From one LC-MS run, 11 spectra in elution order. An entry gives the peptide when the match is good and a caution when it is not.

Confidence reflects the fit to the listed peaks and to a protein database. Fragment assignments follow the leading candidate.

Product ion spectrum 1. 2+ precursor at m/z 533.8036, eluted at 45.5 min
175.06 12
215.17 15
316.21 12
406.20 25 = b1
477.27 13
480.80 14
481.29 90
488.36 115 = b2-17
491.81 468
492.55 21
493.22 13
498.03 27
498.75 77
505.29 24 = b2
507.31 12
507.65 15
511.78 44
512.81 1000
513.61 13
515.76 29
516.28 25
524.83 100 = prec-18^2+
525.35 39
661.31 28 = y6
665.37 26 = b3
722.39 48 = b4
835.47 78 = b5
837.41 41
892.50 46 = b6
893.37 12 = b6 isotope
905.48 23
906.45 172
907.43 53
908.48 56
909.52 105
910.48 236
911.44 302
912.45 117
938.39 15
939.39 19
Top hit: (+304.21)-TVC(+57.02)GIGR - 90%
Theoretical neutral mass: 1065.5926 Da
Measured neutral mass: 1065.593 Da

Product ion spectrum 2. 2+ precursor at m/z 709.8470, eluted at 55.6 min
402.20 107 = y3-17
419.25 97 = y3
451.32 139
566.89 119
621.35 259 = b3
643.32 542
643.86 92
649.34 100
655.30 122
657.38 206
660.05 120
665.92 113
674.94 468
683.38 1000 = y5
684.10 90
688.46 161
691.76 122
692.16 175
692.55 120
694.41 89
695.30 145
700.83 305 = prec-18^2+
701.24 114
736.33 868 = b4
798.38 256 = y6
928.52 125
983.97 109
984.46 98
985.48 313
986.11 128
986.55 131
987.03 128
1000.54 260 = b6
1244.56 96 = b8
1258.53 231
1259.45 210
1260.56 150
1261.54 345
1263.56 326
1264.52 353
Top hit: (+304.21)-SNDDTYPFR - 99%
Theoretical neutral mass: 1417.6798 Da
Species: Streptomyces formicae
Measured neutral mass: 1417.679 Da

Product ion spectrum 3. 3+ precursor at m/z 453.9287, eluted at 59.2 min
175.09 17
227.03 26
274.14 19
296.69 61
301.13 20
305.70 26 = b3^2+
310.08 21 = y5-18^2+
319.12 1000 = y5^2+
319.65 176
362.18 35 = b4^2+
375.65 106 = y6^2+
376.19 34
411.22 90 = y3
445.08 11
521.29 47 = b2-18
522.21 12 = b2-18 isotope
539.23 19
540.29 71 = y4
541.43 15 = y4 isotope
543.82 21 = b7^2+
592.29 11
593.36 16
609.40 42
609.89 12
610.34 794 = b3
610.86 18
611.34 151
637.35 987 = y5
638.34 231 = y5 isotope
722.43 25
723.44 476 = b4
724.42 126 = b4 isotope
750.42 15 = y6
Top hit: (+304.21)-FSALPEHVR - 99%
Theoretical neutral mass: 1358.7631 Da
Species: Streptomyces formicae
Measured neutral mass: 1358.764 Da

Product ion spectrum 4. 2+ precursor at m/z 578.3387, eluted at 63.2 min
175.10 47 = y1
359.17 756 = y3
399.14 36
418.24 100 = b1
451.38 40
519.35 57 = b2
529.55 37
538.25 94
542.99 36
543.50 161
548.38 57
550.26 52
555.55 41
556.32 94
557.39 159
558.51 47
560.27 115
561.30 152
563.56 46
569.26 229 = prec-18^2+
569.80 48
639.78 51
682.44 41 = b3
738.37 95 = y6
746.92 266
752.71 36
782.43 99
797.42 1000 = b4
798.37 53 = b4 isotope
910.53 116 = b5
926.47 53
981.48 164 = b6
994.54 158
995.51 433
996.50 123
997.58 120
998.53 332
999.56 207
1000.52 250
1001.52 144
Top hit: (+304.21)-LTYDLAR - 99%
Theoretical neutral mass: 1154.6620 Da
Measured neutral mass: 1154.663 Da

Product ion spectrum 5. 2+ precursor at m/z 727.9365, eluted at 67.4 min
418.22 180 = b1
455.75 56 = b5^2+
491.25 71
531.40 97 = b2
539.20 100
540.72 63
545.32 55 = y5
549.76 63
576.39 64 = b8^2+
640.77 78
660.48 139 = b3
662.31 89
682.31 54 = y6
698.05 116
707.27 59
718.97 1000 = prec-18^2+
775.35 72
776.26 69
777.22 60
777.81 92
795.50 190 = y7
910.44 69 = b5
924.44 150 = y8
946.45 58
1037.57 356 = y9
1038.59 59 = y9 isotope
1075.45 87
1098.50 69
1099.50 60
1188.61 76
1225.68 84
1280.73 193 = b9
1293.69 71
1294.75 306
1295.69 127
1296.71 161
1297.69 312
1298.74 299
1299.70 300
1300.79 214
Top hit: (+304.21)-LIELHAVAER - 99%
Theoretical neutral mass: 1453.8578 Da
Species: Streptomyces formicae
Measured neutral mass: 1453.858 Da

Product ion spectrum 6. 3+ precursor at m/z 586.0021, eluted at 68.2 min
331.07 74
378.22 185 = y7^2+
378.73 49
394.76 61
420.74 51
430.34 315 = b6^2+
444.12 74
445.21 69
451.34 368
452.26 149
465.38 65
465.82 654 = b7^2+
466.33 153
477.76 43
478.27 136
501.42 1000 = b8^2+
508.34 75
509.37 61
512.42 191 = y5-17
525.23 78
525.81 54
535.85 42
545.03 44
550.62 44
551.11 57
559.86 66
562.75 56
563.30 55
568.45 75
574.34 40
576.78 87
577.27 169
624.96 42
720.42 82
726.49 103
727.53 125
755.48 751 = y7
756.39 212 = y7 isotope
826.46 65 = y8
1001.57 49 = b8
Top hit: (+304.21)-ALEAVAAAPESPVAR - 60%
Measured neutral mass: 1754.984 Da

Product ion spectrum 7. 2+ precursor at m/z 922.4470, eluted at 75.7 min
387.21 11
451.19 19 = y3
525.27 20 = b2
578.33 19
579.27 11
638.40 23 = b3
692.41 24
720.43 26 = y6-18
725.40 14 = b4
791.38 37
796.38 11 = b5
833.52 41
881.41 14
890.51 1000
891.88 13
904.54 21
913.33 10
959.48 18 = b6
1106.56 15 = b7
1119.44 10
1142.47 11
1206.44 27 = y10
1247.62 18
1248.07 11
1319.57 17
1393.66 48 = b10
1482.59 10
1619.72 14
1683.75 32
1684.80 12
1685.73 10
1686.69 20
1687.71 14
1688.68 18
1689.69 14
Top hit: (+304.21)-GYISAYFATDM(+15.99)ER - 90%
Theoretical neutral mass: 1842.8783 Da
Measured neutral mass: 1842.879 Da

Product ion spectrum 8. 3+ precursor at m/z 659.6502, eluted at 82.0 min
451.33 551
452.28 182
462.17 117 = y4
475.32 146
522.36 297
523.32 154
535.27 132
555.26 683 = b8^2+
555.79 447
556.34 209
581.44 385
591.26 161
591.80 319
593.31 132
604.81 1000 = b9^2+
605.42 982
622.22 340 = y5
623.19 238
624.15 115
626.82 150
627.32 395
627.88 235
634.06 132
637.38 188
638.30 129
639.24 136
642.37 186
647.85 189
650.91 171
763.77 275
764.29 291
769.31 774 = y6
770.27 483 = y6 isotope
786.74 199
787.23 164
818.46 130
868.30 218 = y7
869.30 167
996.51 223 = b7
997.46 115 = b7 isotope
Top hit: (+304.21)-LADGGYDLVFC(+57.02)DGDR - 90%
Theoretical neutral mass: 1975.9270 Da
Measured neutral mass: 1975.929 Da

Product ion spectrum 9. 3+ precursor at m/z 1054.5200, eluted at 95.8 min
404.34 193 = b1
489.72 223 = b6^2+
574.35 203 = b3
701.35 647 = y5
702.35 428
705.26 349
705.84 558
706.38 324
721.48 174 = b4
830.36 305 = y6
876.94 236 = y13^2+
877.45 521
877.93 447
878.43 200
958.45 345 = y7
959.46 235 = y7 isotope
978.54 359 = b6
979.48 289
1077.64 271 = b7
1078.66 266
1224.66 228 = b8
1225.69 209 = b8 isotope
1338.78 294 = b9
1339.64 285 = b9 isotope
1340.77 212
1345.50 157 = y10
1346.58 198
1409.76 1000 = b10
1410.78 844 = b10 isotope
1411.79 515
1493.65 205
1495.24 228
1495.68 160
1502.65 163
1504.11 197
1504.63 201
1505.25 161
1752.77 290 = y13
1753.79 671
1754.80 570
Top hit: (+304.21)-VIGFQEVFNAPYFC(+57.02)QVQEPEHYR - 99%
Theoretical neutral mass: 3160.5401 Da
Species: Streptomyces formicae
Measured neutral mass: 3160.538 Da

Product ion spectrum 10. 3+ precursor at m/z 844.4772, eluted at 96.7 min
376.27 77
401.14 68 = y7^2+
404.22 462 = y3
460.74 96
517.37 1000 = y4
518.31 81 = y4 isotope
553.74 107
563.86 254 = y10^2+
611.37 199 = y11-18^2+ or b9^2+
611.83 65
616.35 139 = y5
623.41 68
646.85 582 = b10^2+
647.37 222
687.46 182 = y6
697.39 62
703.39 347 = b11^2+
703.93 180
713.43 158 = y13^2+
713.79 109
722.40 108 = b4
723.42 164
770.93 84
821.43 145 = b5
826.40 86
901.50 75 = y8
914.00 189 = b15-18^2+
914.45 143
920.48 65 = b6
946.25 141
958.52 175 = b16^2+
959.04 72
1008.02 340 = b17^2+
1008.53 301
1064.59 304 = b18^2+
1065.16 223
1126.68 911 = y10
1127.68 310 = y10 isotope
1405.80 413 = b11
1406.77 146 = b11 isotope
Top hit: (+304.21)-NGVFVVDADALPQTIAVIQTR - 99%
Theoretical neutral mass: 2530.4080 Da
Species: Streptomyces formicae
Measured neutral mass: 2530.410 Da

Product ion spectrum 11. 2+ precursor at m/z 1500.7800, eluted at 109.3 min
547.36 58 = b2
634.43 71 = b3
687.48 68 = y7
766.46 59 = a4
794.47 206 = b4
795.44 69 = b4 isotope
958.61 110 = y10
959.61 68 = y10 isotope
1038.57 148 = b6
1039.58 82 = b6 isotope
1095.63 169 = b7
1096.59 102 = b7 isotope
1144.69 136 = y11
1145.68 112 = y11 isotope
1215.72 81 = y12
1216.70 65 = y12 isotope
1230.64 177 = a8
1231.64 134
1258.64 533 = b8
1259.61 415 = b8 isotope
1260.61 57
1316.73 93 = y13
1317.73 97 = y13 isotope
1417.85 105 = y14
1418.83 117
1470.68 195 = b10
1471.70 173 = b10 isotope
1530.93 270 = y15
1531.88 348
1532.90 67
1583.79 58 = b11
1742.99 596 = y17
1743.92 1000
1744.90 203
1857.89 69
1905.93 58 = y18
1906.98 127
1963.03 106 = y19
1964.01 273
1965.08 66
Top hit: (+304.21)-ELSC(+57.02)PFGYPDLTTAWSALGATGLLR - 99%
Theoretical neutral mass: 2999.5387 Da
Species: Streptomyces formicae
Measured neutral mass: 2999.545 Da

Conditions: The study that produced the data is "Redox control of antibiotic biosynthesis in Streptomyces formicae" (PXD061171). Organism(s): Streptomyces formicae. The study examines how the formicamycin biosynthetic gene cluster in Streptomyces formicae is regulated by its pathway-specific regulators, including the redox-sensitive MarR-family repressor ForJ. Whole-cell proteomics compared wild type with a forJ deletion mutant grown on solid medium, using TMT16plex multiplexing with high-pH reversed-phase fractionation. Experimental condition: material: whole-cell biomass; medium: SFM agar; time: 5 days growth. Proteolysis: trypsin. Note that the data were acquired on Orbitrap Eclipse with CID fragmentation. Expect fragment mass errors of up to 0.5 m/z.